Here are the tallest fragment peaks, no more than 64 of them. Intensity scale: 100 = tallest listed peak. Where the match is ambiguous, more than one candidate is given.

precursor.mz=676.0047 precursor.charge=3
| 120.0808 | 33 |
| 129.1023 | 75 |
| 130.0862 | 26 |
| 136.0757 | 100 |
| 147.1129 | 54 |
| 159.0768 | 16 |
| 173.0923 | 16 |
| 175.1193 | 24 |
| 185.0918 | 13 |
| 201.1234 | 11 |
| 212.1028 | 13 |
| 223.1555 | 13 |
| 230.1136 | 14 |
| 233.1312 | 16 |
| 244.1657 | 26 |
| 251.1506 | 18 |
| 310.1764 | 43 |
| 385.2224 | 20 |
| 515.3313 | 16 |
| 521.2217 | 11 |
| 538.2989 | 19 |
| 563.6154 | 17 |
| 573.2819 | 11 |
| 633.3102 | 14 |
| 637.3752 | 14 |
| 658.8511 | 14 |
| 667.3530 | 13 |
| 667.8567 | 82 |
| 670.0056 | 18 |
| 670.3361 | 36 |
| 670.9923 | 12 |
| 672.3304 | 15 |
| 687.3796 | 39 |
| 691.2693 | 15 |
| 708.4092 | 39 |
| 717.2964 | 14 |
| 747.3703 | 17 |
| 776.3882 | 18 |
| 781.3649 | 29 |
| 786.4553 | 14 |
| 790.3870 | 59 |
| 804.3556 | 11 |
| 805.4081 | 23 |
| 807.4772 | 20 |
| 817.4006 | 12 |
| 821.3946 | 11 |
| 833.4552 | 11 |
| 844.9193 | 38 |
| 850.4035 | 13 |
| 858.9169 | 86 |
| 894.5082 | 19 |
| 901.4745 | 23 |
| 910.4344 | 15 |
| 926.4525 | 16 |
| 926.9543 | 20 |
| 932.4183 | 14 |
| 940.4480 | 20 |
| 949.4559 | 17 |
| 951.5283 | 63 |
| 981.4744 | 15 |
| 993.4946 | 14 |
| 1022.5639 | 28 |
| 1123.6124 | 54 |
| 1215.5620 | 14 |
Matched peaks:
mz,ion
147.1129,y1 +K
310.1764,y2 +Y
817.4006,y6
821.3946,y13^2
385.2224,b3 +RLD
672.3304,b6 +GTE
790.3870,b13^2
858.9169,b14^2 +H
940.4480,b15^2 +Y
129.1023,y1-H2O
130.0862,y1-NH3
926.4525,y15-H2O^2
850.4035,b14-NH3^2
670.0056,prec-H2O^3
120.0808,imm. F
136.0757,imm. Y
670.3361,prec-H2O^3 iso1
926.9543,y15-H2O^2 iso1
Assignment: RLDGTESFFRPWSHYK [0.90]
Molecular formula: C94H132N26O25
Calculated monoisotopic mass: 2024.9857 Da
Share of listed intensity explained: 40%
Backbone bonds with an ion: 6 of 15
Source protein: Fibrinogen C-terminal domain-containing protein (LOC127355608, A0A8C4DLX5)
Taxon: Dicentrarchus labrax
Neutral mass: 2024.992 Da
Probable second peptide in the scan: QTTAGSVAVYLSR (2+, m/z 676.86): y1 175.1193, b2 230.1136, y4 538.2989, y6 708.4092, y7 807.4772, y8 894.5082, y9 951.5283, y10 1022.5639, y11 1123.6124

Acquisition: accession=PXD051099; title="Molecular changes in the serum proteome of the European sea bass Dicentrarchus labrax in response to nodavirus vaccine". Organism: Dicentrarchus labrax. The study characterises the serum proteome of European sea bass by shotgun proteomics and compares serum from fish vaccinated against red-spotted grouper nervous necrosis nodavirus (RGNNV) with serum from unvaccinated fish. Recorded for this sample: material: blood serum. The digestion used trypsin. MS used: Orbitrap Exploris 480.